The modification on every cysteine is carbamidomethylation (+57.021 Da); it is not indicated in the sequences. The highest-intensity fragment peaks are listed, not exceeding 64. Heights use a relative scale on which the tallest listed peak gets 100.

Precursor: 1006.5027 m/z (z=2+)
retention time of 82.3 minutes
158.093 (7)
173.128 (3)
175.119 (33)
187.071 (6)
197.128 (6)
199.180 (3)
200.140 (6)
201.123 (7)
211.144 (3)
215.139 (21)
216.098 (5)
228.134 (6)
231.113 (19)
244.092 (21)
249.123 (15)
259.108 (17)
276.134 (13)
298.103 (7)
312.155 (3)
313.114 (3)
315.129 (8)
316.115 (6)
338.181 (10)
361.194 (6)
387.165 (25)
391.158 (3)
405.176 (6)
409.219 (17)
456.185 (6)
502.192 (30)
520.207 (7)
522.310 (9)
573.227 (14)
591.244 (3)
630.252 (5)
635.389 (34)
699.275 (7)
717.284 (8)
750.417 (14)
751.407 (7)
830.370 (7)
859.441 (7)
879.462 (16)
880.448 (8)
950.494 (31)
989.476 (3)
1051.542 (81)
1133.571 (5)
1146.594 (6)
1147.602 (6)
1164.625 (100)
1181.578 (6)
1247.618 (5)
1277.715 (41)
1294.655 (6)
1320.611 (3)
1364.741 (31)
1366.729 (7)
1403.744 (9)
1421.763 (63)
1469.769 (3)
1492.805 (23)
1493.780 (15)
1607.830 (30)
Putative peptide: EFQDAGSIITAEDLLAYR
Certainty: 99%
Alternatives: none close
Mods: none
Share of listed intensity explained: 85%
Cleavages seen: 15 of 17
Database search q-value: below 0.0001
Protein: Uncharacterized protein (DPMN_075818, A0A9D3YHJ1)
Assignments: 175.119 [y1] | 338.181 [y2] | 409.219 [y3] | 522.310 [y4] | 635.389 [y5] | 750.417 [y6] | 879.462 [y7] | 950.494 [y8] | 1051.542 [y9] | 1164.625 [y10] | 1277.715 [y11] | 1364.741 [y12] | 1421.763 [y13] | 1492.805 [y14] | 1607.830 [y15] | 405.176 [b3] | 520.207 [b4] | 591.244 [b5] | 158.093 [y1-17] | 1147.602 [y10-17] | 1403.744 [y13-18] | 859.441 [y16-18^2+] | 259.108 [b2-18] | 387.165 [b3-18] | 502.192 [b4-18] | 573.227 [b5-18] | 630.252 [b6-18] | 717.284 [b7-18] | 830.370 [b8-18] | 249.123 [a2] | 173.128 [internal-SI-28] | 187.071 [internal-DA] | 197.128 [internal-IT-18] | 201.123 [internal-SI] | 215.139 [internal-IT] | 216.098 [internal-AGS] | 244.092 [internal-QD] | 276.134 [internal-FQ] | 298.103 [internal-AED-18] | 315.129 [internal-QDA] | 316.115 [internal-AED] | 391.158 [internal-FQD]

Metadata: Sample source (organism): Dreissena polymorpha. Proteolysis: trypsin. Mass spectrometer: Q Exactive.